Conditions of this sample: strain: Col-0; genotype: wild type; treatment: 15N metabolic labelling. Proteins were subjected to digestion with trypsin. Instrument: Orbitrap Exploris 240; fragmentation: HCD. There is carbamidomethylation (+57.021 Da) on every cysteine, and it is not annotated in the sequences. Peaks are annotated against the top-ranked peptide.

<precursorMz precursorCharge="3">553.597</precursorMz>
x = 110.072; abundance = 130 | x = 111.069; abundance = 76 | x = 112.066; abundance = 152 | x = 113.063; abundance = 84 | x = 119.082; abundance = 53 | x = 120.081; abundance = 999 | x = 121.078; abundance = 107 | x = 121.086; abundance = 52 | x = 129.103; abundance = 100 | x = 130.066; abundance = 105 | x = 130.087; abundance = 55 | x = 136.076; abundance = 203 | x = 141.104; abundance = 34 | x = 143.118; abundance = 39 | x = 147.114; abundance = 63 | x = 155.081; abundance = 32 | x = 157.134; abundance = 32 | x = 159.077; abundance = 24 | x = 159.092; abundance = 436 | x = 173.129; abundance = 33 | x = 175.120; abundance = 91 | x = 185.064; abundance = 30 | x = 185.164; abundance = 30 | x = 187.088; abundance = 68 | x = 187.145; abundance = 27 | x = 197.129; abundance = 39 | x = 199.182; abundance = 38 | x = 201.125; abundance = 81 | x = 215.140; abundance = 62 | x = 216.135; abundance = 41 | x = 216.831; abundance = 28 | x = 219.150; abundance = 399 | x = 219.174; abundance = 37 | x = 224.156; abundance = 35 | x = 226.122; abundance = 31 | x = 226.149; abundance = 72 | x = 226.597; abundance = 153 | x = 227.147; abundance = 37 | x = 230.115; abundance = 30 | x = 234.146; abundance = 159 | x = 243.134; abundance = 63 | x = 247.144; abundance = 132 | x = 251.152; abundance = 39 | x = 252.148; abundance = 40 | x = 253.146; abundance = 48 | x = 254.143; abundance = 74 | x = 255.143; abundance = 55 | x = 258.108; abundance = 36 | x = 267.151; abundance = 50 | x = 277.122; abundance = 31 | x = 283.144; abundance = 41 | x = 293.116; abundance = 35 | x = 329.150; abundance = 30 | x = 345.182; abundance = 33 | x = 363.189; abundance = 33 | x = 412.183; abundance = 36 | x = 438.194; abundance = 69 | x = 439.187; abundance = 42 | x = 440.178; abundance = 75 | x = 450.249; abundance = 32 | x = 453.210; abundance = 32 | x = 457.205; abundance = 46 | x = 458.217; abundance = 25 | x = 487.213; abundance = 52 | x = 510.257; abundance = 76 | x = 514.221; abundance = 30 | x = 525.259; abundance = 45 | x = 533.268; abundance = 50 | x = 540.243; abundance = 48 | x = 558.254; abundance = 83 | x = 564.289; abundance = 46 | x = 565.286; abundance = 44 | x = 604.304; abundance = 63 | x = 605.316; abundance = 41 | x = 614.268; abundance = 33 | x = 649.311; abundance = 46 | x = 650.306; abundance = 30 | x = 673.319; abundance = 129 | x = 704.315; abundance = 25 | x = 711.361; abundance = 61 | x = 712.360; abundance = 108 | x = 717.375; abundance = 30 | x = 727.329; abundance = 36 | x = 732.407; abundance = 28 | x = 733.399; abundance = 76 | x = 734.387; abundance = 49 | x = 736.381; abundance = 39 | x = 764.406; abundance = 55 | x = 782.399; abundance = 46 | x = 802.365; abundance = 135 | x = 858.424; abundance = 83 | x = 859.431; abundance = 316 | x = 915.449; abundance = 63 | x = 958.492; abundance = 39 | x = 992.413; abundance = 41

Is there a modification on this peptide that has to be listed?
No, nothing to report.

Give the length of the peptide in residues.
14 residues in total.

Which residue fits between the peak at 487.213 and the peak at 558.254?
It works out to 71.041, which fits alanine (A) (residue mass 71.037).

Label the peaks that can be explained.
y1+ +K 147.114
y2+ +S 234.146
y3+ +E 363.189
y4+ +F 510.257
y5+ +Y 673.319
y6+ +E 802.365
y7+ +L 915.449
b2+ +TQ 230.115
b5+ +DAA 487.213
b6+ +A 558.254
y1-H2O+ 129.103
y1-NH3+ 130.087
y2-H2O+ 216.135
y3-H2O+ 345.182
y11-NH3++ 649.311
b6-H2O+ 540.243
int DAA 258.108
immonium F 120.081
immonium Y 136.076
immonium W 159.092

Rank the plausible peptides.
TQDAAAWLEYFESK
Confidence: 99%
Next best: none

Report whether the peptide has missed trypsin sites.
None present.

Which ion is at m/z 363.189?
That peak, m/z 363.189, is y3+: the last 3 residues (ESK), charge 1+.